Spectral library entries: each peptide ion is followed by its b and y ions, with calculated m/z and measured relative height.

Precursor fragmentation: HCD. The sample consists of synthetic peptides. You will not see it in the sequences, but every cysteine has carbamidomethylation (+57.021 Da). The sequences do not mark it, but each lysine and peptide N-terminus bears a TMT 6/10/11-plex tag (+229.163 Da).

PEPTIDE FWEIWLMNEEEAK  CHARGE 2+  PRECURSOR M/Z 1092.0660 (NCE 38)
<pre>
376.2757 35 [y1]
377.2386 65 [b1]
447.3128 31 [y2]
563.3179 25 [b2]
576.3555 19 [y3]
692.3605 100 [b3]
705.3980 15 [y4]
805.4446 55 [b4]
834.4406 10 [y5]
948.4836 20 [y6]
991.5239 29 [b5]
1079.5240 20 [y7]
1104.6079 17 [b6]
1192.6082 13 [y8]
1235.6484 3 [b7]
1349.6914 2 [b8]
1378.6874 13 [y9]
1478.7340 1 [b9]
1491.7715 4 [y10]
1620.8141 2 [y11]
</pre>

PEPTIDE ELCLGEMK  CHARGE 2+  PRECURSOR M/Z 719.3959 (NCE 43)
<pre>
359.2128 100 [b1]
376.2757 36 [y1]
472.2969 35 [b2]
507.3162 31 [y2]
632.3275 43 [b3]
636.3588 8 [y3]
693.3802 27 [y4]
745.4116 12 [b4]
802.4330 13 [b5]
806.4644 13 [y5]
931.4756 17 [b6]
966.4950 8 [y6]
1062.5161 4 [b7]
1079.5791 7 [y7]
</pre>

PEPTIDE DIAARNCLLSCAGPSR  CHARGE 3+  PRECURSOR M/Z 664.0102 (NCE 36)
<pre>
175.1190 71 [y1]
345.1971 39 [b1]
378.7319 24 [b5(2+)]
416.2252 22 [y4]
435.7534 14 [b6(2+)]
458.2812 35 [b2]
487.2623 19 [y5]
515.7687 22 [b7(2+)]
529.3184 66 [b3]
572.3107 22 [b8(2+)]
600.3555 51 [b4]
628.8528 31 [b9(2+)]
647.2930 23 [y6]
672.3688 28 [b10(2+)]
731.3561 8 [y13(2+)]
734.3250 82 [y7]
752.3841 55 [b11(2+)]
766.8746 20 [y14(2+)]
787.9026 35 [b12(2+)]
816.4134 93 [b13(2+)]
823.4167 100 [y15(2+)]
847.4091 71 [y8]
908.4558 27 [b15(2+)]
960.4931 24 [y9]
1120.5238 13 [y10]
1234.5667 24 [y11]
</pre>

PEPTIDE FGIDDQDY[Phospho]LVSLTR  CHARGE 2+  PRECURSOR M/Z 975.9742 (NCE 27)
<pre>
175.1190 53 [y1]
276.1666 18 [y2]
377.2386 39 [b1]
434.2601 21 [b2]
476.2827 29 [y4]
547.3442 21 [b3]
662.3711 100 [b4]
777.3980 81 [b5]
905.4566 16 [b6]
931.4648 61 [y7]
1020.4836 47 [b7]
1174.5504 21 [y9]
1289.5773 45 [y10]
1574.7098 15 [y13]
</pre>

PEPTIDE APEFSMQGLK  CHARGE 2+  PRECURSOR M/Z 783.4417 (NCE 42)
<pre>
301.2073 100 [b1]
376.2757 68 [y1]
398.2601 6 [b2]
489.3598 19 [y2]
527.3027 34 [b3]
546.3813 52 [y3]
674.3711 11 [b4]
674.4398 13 [y4]
761.4031 27 [b5]
805.4803 17 [y5]
892.5123 19 [y6]
1020.5022 9 [b7]
1039.5808 11 [y7]
1077.5237 9 [b8]
1168.6234 4 [y8]
1190.6077 2 [b9]
1265.6761 18 [y9]
</pre>

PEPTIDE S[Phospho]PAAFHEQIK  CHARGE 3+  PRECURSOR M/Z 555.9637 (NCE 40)
<pre>
376.2757 100 [y1]
397.1686 44 [b1]
442.2636 21 [y5(2+)]
460.7151 14 [b6(2+)]
489.3598 62 [y2]
515.7978 7 [y6(2+)]
525.2364 8 [b7(2+)]
551.3163 2 [y7(2+)]
565.2584 21 [b3]
589.2657 3 [b8(2+)]
617.4184 56 [y3]
636.2955 41 [b4]
746.4610 57 [y4]
783.3640 43 [b5]
883.5199 11 [y5]
1030.5883 3 [y6]
</pre>

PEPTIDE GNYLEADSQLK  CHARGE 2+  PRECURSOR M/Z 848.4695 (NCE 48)
<pre>
287.1917 48 [b1]
376.2757 45 [y1]
401.2346 100 [b2]
489.3598 18 [y2]
564.2979 71 [b3]
617.4184 4 [y3]
677.3820 29 [b4]
704.4504 11 [y4]
806.4246 27 [b5]
819.4774 2 [y5]
877.4617 7 [b6]
890.5145 2 [y6]
992.4886 19 [b7]
1079.5206 3 [b8]
</pre>

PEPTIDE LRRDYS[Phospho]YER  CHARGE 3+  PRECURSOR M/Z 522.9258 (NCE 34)
<pre>
175.1190 100 [y1]
250.1813 8 [b2(2+)]
304.1616 5 [y2]
328.2319 94 [b3(2+)]
343.2543 6 [b1]
385.7454 48 [b4(2+)]
467.2249 18 [y3]
467.2770 8 [b5(2+)]
499.3554 20 [b2]
696.8292 12 [b8(2+)]
</pre>

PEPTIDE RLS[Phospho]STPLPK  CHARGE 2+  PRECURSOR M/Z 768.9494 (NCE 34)
<pre>
376.2757 25 [y1]
386.2713 28 [b1]
473.3285 100 [y2]
499.3554 5 [b2]
586.4125 5 [y3]
683.4653 32 [y4]
784.5130 4 [y5]
871.5450 8 [y6]
1064.5703 5 [b7]
</pre>